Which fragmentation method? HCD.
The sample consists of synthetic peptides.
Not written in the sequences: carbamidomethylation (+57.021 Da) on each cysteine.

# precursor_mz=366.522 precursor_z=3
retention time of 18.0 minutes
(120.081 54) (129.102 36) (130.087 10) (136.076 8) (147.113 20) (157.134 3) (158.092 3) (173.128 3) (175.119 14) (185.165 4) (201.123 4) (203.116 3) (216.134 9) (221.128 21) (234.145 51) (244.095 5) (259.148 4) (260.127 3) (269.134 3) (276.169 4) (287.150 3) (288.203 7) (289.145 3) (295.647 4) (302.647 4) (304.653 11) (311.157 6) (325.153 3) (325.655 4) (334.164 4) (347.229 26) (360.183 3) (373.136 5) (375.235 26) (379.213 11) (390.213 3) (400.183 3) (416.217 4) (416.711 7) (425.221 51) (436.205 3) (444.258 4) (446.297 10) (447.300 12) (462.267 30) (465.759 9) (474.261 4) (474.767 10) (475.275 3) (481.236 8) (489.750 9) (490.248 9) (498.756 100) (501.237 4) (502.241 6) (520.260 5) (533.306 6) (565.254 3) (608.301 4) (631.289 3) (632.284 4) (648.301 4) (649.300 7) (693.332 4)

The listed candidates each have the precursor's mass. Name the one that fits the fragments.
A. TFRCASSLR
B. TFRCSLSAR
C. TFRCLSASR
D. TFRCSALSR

A fits best. Number of matched b and y ions: 10 for A, 7 for B, 7 for C and 8 for D.

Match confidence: 0.99
Annotated peaks:
175.119  y(1)
288.203  y(2)
375.235  y(3)
462.267  y(4)
533.306  y(5)
693.332  y(6)
425.221  y(7)(2+)
498.756  y(8)(2+)
203.116  b(3)(2+)
565.254  b(4)
158.092  y(1)-17
444.258  y(4)-18
416.217  y(7)-18(2+)
416.711  y(7)-17(2+)
489.750  y(8)-18(2+)
221.128  a(2)
173.128  int(SL-28)
201.123  int(SL)
120.081  imm F
490.248  y(8)-18(2+) M+1